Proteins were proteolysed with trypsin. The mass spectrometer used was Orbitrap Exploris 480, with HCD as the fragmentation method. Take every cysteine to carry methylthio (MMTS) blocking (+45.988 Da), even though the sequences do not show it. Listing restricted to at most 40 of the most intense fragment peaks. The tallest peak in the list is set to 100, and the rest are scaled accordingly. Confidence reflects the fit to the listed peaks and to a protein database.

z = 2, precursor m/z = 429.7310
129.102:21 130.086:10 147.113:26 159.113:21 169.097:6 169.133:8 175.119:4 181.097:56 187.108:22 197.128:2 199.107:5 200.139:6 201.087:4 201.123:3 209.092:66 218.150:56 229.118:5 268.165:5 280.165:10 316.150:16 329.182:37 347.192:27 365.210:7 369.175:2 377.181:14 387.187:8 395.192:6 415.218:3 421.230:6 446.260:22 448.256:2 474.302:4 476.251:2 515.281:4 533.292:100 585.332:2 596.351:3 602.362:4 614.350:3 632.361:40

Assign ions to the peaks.
mz,ion
147.113,y1
218.150,y2
347.192,y3
446.260,y4
533.292,y5
632.361,y6
365.210,y7^2+
129.102,y1-H2O
130.086,y1-NH3
200.139,y2-H2O
201.123,y2-NH3
329.182,y3-H2O
515.281,y5-H2O
614.350,y6-H2O
209.092,b2-H2O
395.192,b4-H2O
199.107,a2
159.113,internal VS-CO
169.097,internal VS-H2O
169.133,internal PV-CO
187.108,internal VS
197.128,internal PV
201.087,internal EA
229.118,internal VE
316.150,internal SVE
387.187,internal SVEA
415.218,internal VSVE

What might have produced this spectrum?
EPVSVEAK
ID confidence: 99%
Runners-up: none close